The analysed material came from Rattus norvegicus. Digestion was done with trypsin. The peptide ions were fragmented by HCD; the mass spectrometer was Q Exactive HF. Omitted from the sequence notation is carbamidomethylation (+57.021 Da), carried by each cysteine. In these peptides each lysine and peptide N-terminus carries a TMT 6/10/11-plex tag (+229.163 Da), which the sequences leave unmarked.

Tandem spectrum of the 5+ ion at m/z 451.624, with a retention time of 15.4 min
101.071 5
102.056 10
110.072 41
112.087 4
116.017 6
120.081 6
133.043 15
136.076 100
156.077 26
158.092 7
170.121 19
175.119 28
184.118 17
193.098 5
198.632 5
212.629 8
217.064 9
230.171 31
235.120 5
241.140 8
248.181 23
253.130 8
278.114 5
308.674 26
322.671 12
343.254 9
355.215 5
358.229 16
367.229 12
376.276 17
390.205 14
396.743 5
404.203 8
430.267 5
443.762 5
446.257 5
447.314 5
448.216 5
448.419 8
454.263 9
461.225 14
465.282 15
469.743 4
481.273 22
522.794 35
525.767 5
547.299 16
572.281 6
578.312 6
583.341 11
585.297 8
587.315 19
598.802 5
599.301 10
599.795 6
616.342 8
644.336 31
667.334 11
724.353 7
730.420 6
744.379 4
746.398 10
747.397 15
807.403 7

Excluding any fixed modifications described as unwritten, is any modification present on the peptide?
Modifications to report: none.

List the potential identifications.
{"HGGYYNCEDKYRPH": "99%"}

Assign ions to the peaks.
imm E (102.06), imm H (110.07), imm R-NH3 (112.09), imm C(cam) (133.04), imm Y (136.08), y_1 (156.08), b_1^2 (184.12), b_2^2 (212.63), intact tag (230.17), y_2-H2O (235.12), b_3^2 (241.14), y_2 (253.13), internal YN (278.11), b_4^2 (322.67), b_1 (367.23), b_5^2 (404.20), prec-NH3^5 (448.22), prec-NH3^5 isotope (448.42), b_6^2 (461.23), y_5^2 (465.28), b_3 (481.27), y_6^2 (522.79), y_7-H2O^2 (578.31), y_7^2 (587.32), a_4 (616.34), b_4 (644.34), y_8^2 (667.33), y_9^2 (724.35), b_5 (807.40)